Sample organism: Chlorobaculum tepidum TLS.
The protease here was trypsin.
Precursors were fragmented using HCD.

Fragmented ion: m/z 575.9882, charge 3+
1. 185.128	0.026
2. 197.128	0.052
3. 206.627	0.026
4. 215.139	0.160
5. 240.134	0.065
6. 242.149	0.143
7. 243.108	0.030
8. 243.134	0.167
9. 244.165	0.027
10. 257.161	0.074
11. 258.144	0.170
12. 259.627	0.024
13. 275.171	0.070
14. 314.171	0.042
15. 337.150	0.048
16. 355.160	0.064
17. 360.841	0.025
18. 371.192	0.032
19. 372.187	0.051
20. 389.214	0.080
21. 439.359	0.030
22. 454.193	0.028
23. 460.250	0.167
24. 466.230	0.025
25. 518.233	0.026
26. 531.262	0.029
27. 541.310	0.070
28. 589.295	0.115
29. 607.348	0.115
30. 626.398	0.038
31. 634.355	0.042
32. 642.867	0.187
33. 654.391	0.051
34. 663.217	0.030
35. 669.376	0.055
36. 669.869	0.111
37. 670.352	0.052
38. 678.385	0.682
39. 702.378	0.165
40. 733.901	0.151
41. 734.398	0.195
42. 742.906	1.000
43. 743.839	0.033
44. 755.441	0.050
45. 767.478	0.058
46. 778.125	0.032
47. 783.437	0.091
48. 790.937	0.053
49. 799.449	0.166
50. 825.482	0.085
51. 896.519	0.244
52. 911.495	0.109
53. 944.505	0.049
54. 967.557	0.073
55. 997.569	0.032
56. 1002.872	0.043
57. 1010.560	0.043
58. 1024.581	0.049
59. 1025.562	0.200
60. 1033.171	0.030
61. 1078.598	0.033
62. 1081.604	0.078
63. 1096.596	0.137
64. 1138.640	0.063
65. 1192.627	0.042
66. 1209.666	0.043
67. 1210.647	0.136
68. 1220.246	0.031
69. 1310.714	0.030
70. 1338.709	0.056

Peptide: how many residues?
It has 16 residues.

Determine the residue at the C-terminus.
It is lysine (K).

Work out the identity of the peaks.
275.171 [y2] | 389.214 [y3] | 460.250 [y4] | 589.295 [y5] | 702.378 [y6] | 944.505 [y8] | 607.348 [y10 2+] | 642.867 [y11 2+] | 678.385 [y12 2+] | 742.906 [y13 2+] | 799.449 [y14 2+] | 242.149 [b3] | 371.192 [b4] | 911.495 [b9] | 1024.581 [b10] | 669.376 [b13 2+] | 257.161 [y2-H2O] | 258.144 [y2-NH3] | 372.187 [y3-NH3] | 634.355 [y11-NH3 2+] | 669.869 [y12-NH3 2+] | 733.901 [y13-H2O 2+] | 734.398 [y13-NH3 2+] | 790.937 [y14-NH3 2+] | 185.128 [int(AI)] | 215.139 [int(IE-CO)] | 243.108 [int(NQ)] | 243.134 [int(IE)] | 314.171 [int(AIE)]

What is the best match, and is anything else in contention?
1. GAIEAAIREILEANQK, near certain, 99%

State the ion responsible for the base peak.
m/z 742.906 = y13 2+; the last 13 residues (EAAIREILEANQK), charge 2+.